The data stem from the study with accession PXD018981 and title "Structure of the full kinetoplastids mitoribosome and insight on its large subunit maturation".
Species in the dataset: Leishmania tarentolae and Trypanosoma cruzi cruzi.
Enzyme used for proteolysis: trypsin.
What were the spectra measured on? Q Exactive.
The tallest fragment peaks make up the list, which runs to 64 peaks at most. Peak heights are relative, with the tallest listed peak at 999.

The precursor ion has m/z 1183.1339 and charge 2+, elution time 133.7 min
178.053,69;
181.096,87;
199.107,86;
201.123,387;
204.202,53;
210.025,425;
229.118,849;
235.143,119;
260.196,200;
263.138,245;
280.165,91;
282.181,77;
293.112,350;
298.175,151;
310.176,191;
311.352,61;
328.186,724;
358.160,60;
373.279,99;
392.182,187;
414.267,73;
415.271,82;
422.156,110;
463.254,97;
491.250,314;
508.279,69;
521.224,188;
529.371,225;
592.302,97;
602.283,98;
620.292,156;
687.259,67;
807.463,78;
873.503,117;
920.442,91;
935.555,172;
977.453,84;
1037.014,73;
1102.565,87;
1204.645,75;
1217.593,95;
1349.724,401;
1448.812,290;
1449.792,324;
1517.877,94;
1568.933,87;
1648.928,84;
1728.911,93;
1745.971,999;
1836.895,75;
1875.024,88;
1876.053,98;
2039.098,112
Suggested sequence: EVVYEPTVVGELDKYDGVLLK
Assignment confidence: 0.99
Alternatives: n/a
Theoretical neutral mass: 2364.2464 Da; Share of listed intensity explained: 73%; Bonds covered: 12 of 20; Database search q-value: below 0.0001; Precursor neutral mass: 2364.253 Da; Stretches of unproven order: E1-V2, T7-V8, G10-D13, Y15-D16, G17-V18, L20-K21
Fragment annotation:
int PT-H2O	181.096
int PT	199.107
a2	201.123
b2	229.118
int VY-CO	235.143
y2	260.196
int VY	263.138
int PTV-H2O	280.165
int YE	293.112
int PTV	298.175
b3-H2O	310.176
b3	328.186
int ELD	358.160
y3	373.279
int VYE	392.182
a4	463.254
b4	491.250
y5	529.371
a5	592.302
b5-H2O	602.283
b5	620.292
y7	807.463
y16^2	873.503
y8	935.555
y12	1349.724
y13	1448.812
y15	1648.928
y16	1745.971
b16	1836.895
y17	1875.024